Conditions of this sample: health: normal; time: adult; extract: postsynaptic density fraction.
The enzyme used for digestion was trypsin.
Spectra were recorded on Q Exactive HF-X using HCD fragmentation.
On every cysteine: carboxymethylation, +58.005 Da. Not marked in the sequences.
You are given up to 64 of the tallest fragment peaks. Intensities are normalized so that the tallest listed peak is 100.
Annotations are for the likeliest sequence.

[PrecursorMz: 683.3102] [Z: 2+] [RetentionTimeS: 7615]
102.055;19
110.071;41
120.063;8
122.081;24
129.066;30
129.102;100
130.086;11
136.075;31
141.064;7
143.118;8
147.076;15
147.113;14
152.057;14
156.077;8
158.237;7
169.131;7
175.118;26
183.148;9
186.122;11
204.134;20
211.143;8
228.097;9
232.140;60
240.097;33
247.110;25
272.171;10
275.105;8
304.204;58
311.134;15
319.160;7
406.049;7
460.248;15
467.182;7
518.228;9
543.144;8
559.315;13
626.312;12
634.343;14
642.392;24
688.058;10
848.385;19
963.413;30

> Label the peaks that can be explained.
- y1, 175.118
- y2, 232.140
- a2, 247.110
- b2, 275.105
- y4, 460.248
- b4, 518.228
- y5, 559.315
- y7, 848.385
- y8, 963.413

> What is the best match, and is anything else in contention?
* LCKDCQVIDGR (near certain, 99%)

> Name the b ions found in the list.
b2 and b4.